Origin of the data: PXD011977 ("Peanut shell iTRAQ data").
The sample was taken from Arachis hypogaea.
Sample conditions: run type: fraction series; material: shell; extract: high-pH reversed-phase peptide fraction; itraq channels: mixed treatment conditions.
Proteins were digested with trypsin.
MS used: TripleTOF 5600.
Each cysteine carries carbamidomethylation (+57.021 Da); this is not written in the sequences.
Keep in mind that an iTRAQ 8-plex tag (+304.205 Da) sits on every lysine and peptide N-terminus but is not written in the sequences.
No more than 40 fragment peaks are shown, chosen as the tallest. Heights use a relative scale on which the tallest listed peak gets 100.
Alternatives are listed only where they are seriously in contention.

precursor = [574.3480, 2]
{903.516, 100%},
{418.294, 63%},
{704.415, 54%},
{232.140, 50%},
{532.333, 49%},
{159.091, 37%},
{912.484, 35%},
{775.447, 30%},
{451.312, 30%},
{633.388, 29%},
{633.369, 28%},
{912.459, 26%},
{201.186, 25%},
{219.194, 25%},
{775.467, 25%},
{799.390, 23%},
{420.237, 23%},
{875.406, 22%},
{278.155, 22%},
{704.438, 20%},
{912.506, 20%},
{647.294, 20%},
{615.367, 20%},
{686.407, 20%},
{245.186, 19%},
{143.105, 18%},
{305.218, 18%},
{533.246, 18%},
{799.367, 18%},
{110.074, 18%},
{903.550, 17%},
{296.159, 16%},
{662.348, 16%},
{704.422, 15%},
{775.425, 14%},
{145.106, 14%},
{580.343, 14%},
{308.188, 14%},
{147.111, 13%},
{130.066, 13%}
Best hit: LNTAAQIL (99%)
Mods: only the fixed ones
Elemental formula: C44[13C]7H90N13[15N]O15
Calculated monoisotopic mass: 1146.6915 Da
Error: -8.8 ppm
Intensity explained: 32%
Cleavages seen: 6 of 7
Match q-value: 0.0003
Organism: Arachis hypogaea
Stretches of unproven order: none
Fragment annotation:
{903.516, 100%} "b(6)",
{418.294, 63%} "b(1)",
{704.415, 54%} "?",
{232.140, 50%} "?",
{532.333, 49%} "b(2)",
{159.091, 37%} "?",
{912.484, 35%} "?",
{775.447, 30%} "?",
{451.312, 30%} "?",
{633.388, 29%} "b(3)",
{633.369, 28%} "?",
{912.459, 26%} "?",
{201.186, 25%} "?",
{219.194, 25%} "?",
{775.467, 25%} "b(5)",
{799.390, 23%} "?",
{420.237, 23%} "?",
{875.406, 22%} "?",
{278.155, 22%} "?",
{704.438, 20%} "?",
{912.506, 20%} "?",
{647.294, 20%} "?",
{615.367, 20%} "b(3)-H2O",
{686.407, 20%} "b(4)-H2O",
{245.186, 19%} "y(2)",
{143.105, 18%} "?",
{305.218, 18%} "?",
{533.246, 18%} "?",
{799.367, 18%} "?",
{110.074, 18%} "?",
{903.550, 17%} "?",
{296.159, 16%} "?",
{662.348, 16%} "?",
{704.422, 15%} "b(4)",
{775.425, 14%} "?",
{145.106, 14%} "?",
{580.343, 14%} "?",
{308.188, 14%} "?",
{147.111, 13%} "?",
{130.066, 13%} "?"